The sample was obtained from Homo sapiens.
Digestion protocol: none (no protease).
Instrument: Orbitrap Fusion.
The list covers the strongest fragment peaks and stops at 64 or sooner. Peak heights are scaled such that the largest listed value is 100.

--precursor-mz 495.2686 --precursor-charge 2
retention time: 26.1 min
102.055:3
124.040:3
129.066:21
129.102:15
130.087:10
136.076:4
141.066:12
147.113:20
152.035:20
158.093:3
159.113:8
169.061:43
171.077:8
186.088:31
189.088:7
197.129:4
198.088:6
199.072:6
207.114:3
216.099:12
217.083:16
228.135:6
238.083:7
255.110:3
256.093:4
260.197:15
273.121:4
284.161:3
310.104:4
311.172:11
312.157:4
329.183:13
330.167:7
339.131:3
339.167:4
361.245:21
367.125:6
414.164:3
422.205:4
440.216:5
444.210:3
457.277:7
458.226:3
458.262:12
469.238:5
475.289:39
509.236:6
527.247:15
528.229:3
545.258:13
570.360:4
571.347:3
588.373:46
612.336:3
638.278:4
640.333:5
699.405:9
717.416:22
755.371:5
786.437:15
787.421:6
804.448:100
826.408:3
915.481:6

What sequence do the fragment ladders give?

Precursor (2+) at m/z 495.2686: neutral mass 988.523 Da.

In the y series, reading runs from the C-terminus and begins at water plus a proton (19.018):
y1 147.113: +128.095 = K
y2 260.197: +113.084 = L/I
y3 361.245: +101.048 = T
y4 475.289: +114.044 = N
y5 588.373: +113.084 = L/I
y6 717.416: +129.043 = E
y7 804.448: +87.032 = S
Intact peptide (MH+) less the final y ion: 185.08 = a gap (could be A + N, or G + Q, in either order)

b series read N-terminus first; origin at a proton (1.007):
b2 186.088: +185.081 = a gap (could be A + N, or G + Q, in either order)
b3 273.121: +87.033 = S

Together the steps give [185.081 Da]SELNTLK, with each open stretch written as its mass. Read L as L or I.

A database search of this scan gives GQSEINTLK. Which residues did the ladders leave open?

GQ weighs 185.080, for the gap of 185.081.
The whole peptide comes to 988.519 Da, against 988.523 measured.

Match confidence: very high
Fragment annotation: 102.055 immonium E | 129.102 y1-H2O+ | 130.087 y1-NH3+ | 147.113 y1+ | 158.093 a2+ | 169.061 b2-NH3+ | 186.088 b2+ | 189.088 internal-SE-CO | 198.088 internal-QS-H2O | 199.072 internal-SE-H2O | 216.099 internal-QS | 217.083 internal-SE | 228.135 internal-IN | 255.110 b3-H2O+ | 256.093 b3-NH3+ | 260.197 y2+ | 273.121 b3+ | 311.172 internal-INT-H2O | 312.157 internal-SEI-H2O | 329.183 internal-INT | 330.167 internal-SEI | 361.245 y3+ | 444.210 internal-SEIN | 457.277 y4-H2O+ | 458.226 internal-QSEI | 458.262 y4-NH3+ | 475.289 y4+ | 570.360 y5-H2O+ | 571.347 y5-NH3+ | 588.373 y5+ | 699.405 y6-H2O+ | 717.416 y6+ | 786.437 y7-H2O+ | 787.421 y7-NH3+ | 804.448 y7+ | 915.481 y8-NH3+